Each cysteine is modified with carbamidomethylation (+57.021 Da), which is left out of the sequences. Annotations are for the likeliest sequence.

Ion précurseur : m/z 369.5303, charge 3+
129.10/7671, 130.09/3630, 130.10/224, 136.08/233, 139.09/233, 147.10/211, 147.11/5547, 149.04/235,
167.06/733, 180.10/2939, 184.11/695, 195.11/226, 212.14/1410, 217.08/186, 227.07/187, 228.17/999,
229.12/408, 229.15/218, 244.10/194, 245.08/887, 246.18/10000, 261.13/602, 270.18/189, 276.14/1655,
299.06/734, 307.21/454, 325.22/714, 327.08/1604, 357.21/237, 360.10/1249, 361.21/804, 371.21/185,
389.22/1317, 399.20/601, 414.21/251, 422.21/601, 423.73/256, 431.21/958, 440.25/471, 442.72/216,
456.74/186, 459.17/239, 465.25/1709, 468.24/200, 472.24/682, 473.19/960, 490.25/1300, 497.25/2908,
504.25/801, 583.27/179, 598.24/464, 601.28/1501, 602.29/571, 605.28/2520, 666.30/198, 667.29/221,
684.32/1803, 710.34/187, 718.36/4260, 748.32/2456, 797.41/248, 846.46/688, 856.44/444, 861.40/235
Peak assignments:
147.11 y1
246.18 y2
361.21 y3
490.25 y4
605.28 y5
718.36 y6
846.46 y7
423.73 y7^2+
497.25 y8^2+
261.13 b2
389.22 b3
195.11 b3^2+
861.40 b7
431.21 b7^2+
129.10 y1-18
130.09 y1-17
228.17 y2-18
229.15 y2-17
472.24 y4-18
465.25 y8-64^2+
325.22 b3-64
371.21 b3-18
797.41 b7-64
217.08 int DE-28
227.07 int DE-18
229.12 int LD
245.08 int DE
276.14 int M[Oxidation]K
357.21 int KLD
360.10 int DED
459.17 int DEDV
473.19 int LDED
504.25 int M[Oxidation]KLD
Peptide: IM[Oxidation]KLDEDVK
Confidence: high, 99%
Error: +0.1 ppm | Bonds covered: 8 of 8

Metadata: The sample derives from Homo sapiens. Enzymatic digestion was performed using trypsin. Fragmentation was carried out by HCD.